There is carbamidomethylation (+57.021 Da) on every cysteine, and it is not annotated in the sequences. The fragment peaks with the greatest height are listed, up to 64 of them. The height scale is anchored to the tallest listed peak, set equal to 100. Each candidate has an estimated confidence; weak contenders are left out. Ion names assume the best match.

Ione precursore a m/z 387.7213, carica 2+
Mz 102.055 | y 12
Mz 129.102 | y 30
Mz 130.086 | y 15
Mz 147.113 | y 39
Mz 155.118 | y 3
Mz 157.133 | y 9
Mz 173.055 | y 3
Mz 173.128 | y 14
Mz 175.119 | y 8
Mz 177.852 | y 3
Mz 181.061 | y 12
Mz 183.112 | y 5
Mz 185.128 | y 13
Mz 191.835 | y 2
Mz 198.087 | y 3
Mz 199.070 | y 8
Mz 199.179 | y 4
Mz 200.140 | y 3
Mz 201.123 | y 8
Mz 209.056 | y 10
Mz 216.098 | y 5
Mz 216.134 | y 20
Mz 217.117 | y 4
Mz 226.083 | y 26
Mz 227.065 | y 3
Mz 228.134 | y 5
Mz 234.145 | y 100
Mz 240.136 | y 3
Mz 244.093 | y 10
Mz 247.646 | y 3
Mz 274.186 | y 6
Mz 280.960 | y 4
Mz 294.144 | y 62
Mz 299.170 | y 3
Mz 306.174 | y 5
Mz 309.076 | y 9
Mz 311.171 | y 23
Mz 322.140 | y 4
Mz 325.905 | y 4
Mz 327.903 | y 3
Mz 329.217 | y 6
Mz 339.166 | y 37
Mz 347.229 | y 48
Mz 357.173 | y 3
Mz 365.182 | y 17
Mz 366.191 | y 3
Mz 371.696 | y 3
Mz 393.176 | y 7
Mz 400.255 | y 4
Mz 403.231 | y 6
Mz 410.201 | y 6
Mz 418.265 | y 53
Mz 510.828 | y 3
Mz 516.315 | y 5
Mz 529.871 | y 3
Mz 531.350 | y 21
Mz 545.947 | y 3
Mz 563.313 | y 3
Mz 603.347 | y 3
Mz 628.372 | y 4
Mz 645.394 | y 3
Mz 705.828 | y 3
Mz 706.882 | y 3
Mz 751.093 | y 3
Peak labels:
147.113  y1 +K
234.145  y2 +S
347.229  y3 +L
418.265  y4 +A
531.350  y5 +L
645.394  y6 +N
244.093  b2 +EN
357.173  b3 +L
129.102  y1-H2O
130.086  y1-NH3
216.134  y2-H2O
217.117  y2-NH3
329.217  y3-H2O
400.255  y4-H2O
201.123  y4-NH3++
628.372  y6-NH3
226.083  b2-H2O
227.065  b2-NH3
339.166  b3-H2O
410.201  b4-H2O
102.055  a1
216.098  a2
157.133  internal LA-CO
185.128  internal LA
200.140  internal NL-CO
228.134  internal NL
299.170  internal NLA
Suggested sequence: ENLALSK (0.99)
PTMs: none | Formula: C33H59N9O12 | Calculated monoisotopic mass: 773.4283 Da | Precursor mass error: -0.3 ppm | Backbone bonds with an ion: 6 of 6 | Precursor neutral mass: 773.428 Da | Order taken from the database: none

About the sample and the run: Experimental condition: run type: standard. Peptides were fragmented with HCD. No biological sample was used; the peptides were synthesised.